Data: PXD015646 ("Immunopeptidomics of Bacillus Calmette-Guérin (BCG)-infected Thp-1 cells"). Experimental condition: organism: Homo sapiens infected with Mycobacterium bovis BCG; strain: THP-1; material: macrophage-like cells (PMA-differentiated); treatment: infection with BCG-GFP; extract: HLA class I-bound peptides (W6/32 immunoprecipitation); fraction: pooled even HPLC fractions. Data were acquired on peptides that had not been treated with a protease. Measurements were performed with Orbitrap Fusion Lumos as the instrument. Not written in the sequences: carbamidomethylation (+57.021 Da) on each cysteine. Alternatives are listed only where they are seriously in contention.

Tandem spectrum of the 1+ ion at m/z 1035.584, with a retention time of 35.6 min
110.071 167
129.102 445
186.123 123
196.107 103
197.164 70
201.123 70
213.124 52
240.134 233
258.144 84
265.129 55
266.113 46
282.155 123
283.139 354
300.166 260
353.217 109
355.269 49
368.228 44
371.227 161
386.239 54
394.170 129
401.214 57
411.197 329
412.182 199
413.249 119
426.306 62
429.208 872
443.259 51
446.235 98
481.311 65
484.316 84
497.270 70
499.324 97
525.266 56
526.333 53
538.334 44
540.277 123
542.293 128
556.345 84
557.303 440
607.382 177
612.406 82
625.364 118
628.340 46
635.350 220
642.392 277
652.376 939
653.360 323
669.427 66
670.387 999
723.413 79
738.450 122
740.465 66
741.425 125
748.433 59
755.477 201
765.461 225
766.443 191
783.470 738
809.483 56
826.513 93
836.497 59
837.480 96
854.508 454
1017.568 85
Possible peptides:
- NGKEKLIAY (0.99)
PTMs: none
Formula: C47H78N12O14
Share of listed intensity explained: 70%
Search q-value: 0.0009
Measured neutral mass: 1034.577 Da
Order not shown by the fragments: N1-K3
Fragment matches: {"186.123": "internal GK", "240.134": "internal KE-H2O", "258.144": "internal KE", "300.166": "b3", "353.217": "internal EKL-H2O", "355.269": "internal KLI", "368.228": "internal KEK-H2O", "371.227": "internal EKL", "386.239": "internal KEK", "401.214": "a4", "411.197": "b4-H2O", "412.182": "b4-NH3", "426.306": "internal KLIA", "429.208": "b4", "443.259": "internal GKEK", "499.324": "internal KEKL", "540.277": "b5-NH3", "557.303": "b5", "607.382": "y5", "642.392": "a6", "652.376": "b6-H2O", "653.360": "b6-NH3", "670.387": "b6", "755.477": "a7", "765.461": "b7-H2O", "766.443": "b7-NH3", "783.470": "b7", "826.513": "a8", "836.497": "b8-H2O", "837.480": "b8-NH3", "854.508": "b8", "1017.568": "p-H2O"}